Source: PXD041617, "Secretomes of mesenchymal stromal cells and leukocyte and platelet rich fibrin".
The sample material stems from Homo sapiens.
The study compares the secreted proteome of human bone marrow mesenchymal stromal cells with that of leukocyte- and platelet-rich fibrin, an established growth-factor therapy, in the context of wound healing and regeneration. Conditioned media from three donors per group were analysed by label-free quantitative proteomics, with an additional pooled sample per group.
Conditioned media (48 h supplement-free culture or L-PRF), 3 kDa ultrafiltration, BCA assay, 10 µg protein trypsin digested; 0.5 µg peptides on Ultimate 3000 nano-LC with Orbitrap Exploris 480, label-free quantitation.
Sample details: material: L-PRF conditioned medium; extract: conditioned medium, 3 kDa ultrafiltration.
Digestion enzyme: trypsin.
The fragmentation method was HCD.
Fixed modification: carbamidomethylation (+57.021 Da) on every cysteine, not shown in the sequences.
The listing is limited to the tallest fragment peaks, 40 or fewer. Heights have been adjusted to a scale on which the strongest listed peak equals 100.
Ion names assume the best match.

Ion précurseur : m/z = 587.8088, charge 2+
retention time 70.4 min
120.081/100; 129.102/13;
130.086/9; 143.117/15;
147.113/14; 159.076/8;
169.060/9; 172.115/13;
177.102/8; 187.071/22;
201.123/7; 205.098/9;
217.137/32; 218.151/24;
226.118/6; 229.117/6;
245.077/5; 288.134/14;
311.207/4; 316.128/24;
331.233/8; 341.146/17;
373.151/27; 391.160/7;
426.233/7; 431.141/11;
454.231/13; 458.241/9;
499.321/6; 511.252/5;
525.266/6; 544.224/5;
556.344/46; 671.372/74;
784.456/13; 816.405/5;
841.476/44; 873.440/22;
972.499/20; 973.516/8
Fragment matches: 147.11 y1, 218.15 y2, 331.23 y3, 499.32 y5, 556.34 y6, 671.37 y7, 784.46 y8, 841.48 y9, 187.07 b2, 391.16 b4, 129.10 y1-H2O, 130.09 y1-NH3, 201.12 y2-NH3, 169.06 b2-H2O, 316.13 b3-H2O, 373.15 b4-H2O, 159.08 a2, 177.10 internal GF-CO, 205.10 internal GF, 226.12 internal GPA, 229.12 internal ID, 341.15 internal DGPA, 120.08 Imm-F
ID: EGFGIDGPAIAK
Posterior probability: 99%
Could also be: none in contention
Modifications: none | Elemental formula: C53H83N13O17 | Explained intensity: 72% | Cleavages seen: 9 of 11 | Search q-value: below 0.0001 | Protein's organism: Homo sapiens | Precursor neutral mass: 1173.603 Da | Termini: one end was not made by the enzyme | Order not fixed by the main ion series: E1-G2, P8-A9